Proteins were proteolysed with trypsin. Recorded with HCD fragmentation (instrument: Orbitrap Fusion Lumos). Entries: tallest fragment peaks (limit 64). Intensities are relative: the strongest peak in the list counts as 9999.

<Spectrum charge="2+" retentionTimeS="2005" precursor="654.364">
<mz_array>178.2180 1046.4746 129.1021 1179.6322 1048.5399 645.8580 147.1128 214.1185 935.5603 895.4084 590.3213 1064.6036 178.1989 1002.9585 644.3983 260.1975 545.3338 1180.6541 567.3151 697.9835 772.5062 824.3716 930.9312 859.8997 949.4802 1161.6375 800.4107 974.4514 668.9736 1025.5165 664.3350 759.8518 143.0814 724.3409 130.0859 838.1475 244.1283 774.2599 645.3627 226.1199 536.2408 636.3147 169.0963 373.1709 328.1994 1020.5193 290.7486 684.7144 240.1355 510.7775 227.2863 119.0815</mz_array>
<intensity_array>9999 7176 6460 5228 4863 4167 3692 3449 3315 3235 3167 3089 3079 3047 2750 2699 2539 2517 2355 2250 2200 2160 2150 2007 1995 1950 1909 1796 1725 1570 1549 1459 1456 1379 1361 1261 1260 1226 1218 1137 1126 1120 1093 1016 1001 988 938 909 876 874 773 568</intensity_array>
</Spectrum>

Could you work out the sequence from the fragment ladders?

For precursor m/z 654.364 and charge 2+: neutral mass 1306.713 Da.

With water plus a proton (19.018) as the starting point, the y ladder from the C-terminus reads:
y1 147.1128: +128.0950 = K
y2 260.1975: +113.0847 = L/I
y ion 545.3338: +285.1363 = a gap that could be E + R, or V + W
y ion 644.3983: +99.0645 = V
y ion 772.5062: +128.1079 = K
y ion 935.5603: +163.0541 = Y
y ion 1064.6036: +129.0433 = a gap consistent with E
y ion 1179.6322: +115.0286 = D
The last y ion falls 128.09 short of MH+, which corresponds to K

We read the b series from the N-terminus, starting from a proton (1.007):
b2 244.1283: +243.1210 = a gap that could be D + K, or R + S
b3 373.1709: +129.0426 = a gap consistent with E
b4 536.2408: +163.0699 = Y
b5 664.3350: +128.0942 = K
b ion 949.4802: +285.1452 = a gap that could be E + R, or V + W
b ion 1048.5399: +99.0597 = V
b ion 1161.6375: +113.0976 = L/I
MH+ minus water minus the last b ion: 128.07 = K

b 949.4802 plus y 545.3338 differs from the neutral mass plus two protons by 186.09 = a gap that could be W, or S + V

Sequence with mass gaps: KD(129.0426 Da)YKV(186.09 Da)VLK. Each L may be isoleucine.

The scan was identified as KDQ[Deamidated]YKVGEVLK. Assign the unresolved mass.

Q[Deamidated] weighs 129.043, for the gap of 129.0426.
GE weighs 186.064, for the gap of 186.09.
Peptide mass: 1306.713 Da (calculated).

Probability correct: 99%
Fragment annotation: 147.1128 y(1) | 260.1975 y(2) | 545.3338 y(5) | 644.3983 y(6) | 772.5062 y(7) | 935.5603 y(8) | 1064.6036 y(9) | 1179.6322 y(10) | 590.3213 y(10)++ | 244.1283 b(2) | 373.1709 b(3) | 536.2408 b(4) | 664.3350 b(5) | 949.4802 b(8) | 1048.5399 b(9) | 1161.6375 b(10) | 129.1021 y(1)-H2O | 130.0859 y(1)-NH3 | 226.1199 b(2)-H2O | 645.3627 precursor-H2O++ | 645.8580 precursor-NH3++